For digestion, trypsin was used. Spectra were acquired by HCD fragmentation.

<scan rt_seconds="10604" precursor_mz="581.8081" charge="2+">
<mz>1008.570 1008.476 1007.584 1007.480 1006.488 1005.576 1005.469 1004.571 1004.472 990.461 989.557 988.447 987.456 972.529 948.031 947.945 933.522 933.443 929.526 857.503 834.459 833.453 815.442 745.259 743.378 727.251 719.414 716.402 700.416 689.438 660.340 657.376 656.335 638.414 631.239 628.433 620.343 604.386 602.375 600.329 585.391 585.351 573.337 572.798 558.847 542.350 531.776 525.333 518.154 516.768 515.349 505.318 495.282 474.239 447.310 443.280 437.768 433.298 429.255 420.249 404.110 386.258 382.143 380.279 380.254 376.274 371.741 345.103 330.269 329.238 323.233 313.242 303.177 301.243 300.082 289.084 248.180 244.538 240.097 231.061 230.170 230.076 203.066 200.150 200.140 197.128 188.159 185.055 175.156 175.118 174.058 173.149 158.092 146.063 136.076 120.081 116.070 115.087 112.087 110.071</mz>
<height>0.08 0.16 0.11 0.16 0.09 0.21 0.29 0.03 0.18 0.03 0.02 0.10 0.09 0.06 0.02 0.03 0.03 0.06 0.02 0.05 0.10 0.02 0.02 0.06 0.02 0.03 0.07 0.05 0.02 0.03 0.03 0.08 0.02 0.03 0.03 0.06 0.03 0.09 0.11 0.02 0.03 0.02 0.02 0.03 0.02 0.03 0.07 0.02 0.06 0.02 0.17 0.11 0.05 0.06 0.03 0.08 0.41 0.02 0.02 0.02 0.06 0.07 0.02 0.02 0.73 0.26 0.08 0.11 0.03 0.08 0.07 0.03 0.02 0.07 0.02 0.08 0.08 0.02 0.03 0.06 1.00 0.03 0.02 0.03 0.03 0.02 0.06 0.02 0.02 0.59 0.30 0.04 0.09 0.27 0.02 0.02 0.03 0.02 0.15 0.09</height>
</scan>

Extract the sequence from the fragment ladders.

The neutral mass of the precursor (m/z 581.8081, 2+) is 1161.602 Da.

With a proton (1.007) as the starting point, the b ladder from the N-terminus reads:
b1 174.058: +173.051 = M with the terminal +42.01
b2 289.084: +115.026 = D
b3 404.110: +115.026 = D
b4 518.154: +114.044 = N
b5 631.239: +113.085 = L/I
Interval from the last b ion to the full peptide (MH+ less H2O): 513.36 = tentatively K(+229.16) + R, order unknown

What the steps support is [Acetyl]-MDDNL[gap 513.36]; they leave the rest open. I and L are not distinguished.

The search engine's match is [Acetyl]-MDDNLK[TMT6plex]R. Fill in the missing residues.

513.36: K[TMT6plex]R, 513.359 by calculation
Total: 1161.601 Da calculated, 1161.602 Da from the precursor.

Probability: 95%
Fragment assignments:
* 112.087 = Imm-R-NH3
* 146.063 = a1
* 158.092 = y1-NH3
* 174.058 = b1
* 175.118 = y1
* 230.170 = cleaved tag
* 289.084 = b2
* 345.103 = internal-DDN
* 371.741 = y4-NH3++
* 380.254 = y4++
* 404.110 = b3
* 429.255 = y5-NH3++
* 437.768 = y5++
* 495.282 = y6++
* 515.349 = y2-NH3
* 518.154 = b4
* 572.798 = precursor-H2O++
* 585.391 = internal-NLK[TMT6plex]
* 628.433 = y3-NH3
* 631.239 = b5
* 700.416 = internal-DNLK[TMT6plex]
* 857.503 = y5-NH3
* 972.529 = y6-NH3
* 989.557 = y6